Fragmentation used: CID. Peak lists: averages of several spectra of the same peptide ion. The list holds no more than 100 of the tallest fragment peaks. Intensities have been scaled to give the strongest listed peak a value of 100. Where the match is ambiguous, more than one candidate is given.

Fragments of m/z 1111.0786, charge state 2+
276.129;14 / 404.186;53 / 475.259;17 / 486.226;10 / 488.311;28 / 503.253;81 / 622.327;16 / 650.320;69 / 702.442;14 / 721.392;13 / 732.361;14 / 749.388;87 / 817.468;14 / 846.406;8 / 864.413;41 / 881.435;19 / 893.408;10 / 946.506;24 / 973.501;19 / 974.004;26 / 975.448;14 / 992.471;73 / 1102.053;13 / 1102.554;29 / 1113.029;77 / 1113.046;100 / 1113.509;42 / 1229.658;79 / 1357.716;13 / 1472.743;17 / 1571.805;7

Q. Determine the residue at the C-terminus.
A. R, arginine.

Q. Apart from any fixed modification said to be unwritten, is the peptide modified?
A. None to report.

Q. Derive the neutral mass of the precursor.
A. 2220.143 Da; that is (m/z − 1.00728) times 2.

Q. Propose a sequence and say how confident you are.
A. FQQVFVDQPSVEDTISILR
Confidence in the match: 99%

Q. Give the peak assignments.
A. 488.311: y4; 702.442: y6 +TI; 817.468: y7 +D; 946.506: y8 +E; 1229.658: y11 +PSV; 1357.716: y12 +Q; 1472.743: y13 +D; 1571.805: y14 +V; 973.501: y17²⁺ +QVF; 276.129: b2 +FQ; 404.186: b3 +Q; 503.253: b4 +V; 650.320: b5 +F; 749.388: b6 +V; 864.413: b7 +D; 992.471: b8 +Q; 486.226: b4-NH3; 732.361: b6-NH3; 846.406: b7-H2O; 975.448: b8-NH3; 475.259: a4; 622.327: a5; 721.392: a6; 1102.053: precursor-H2O²⁺; 1102.554: precursor-NH3²⁺; 974.004: y17²⁺ 13C

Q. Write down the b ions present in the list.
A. b2, b3, b4, b5, b6, b7 and b8.

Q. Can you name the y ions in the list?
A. y4, y6, y7, y8, y11, y12, y13, y14 and y17.

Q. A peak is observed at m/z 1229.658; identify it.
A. You are looking at y11 at m/z 1229.658, which corresponds to the last 11 residues (PSVEDTISILR), charge 1+.